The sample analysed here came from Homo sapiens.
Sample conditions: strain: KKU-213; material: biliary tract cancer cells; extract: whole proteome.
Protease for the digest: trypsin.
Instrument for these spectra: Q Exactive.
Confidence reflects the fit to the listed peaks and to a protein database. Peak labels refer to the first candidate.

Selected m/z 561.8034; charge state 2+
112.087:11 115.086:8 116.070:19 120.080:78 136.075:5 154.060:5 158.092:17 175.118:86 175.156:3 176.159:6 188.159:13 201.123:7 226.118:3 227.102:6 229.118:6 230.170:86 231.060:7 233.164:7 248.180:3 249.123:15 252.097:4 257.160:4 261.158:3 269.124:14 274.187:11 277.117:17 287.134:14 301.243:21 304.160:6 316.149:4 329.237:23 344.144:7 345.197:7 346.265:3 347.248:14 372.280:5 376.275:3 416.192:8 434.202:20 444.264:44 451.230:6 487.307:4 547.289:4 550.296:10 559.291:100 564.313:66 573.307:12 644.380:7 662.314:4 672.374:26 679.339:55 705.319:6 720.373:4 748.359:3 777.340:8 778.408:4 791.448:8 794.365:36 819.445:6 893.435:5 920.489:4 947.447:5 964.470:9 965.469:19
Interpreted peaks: 175.118 = y1 +R, 274.187 = y2 +V, 550.296 = y4 +FE, 778.408 = y6 +LN[Deamidated], 345.197 = b1 +[TMT6plex]-D, 573.307 = b3 +LN[Deamidated], 720.373 = b4 +F, 158.092 = y1-NH3, 257.160 = y2-NH3, 112.087 = imm(R-NH3), 120.080 = imm(F), 230.170 = tag ion
Candidates: {"[TMT6plex]-DLN[Deamidated]FEVR": "90%"}
Calculated monoisotopic mass: 1121.5920 Da
Mass error: +0.2 ppm
Explained intensity: 32%
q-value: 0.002
Protein match: ATP-binding cassette sub-family D member 3 (ABCD3, P28288)
Residues: 458-464
Species: Homo sapiens
Neutral mass: 1121.592 Da
Order not fixed by the main ion series: L2-N3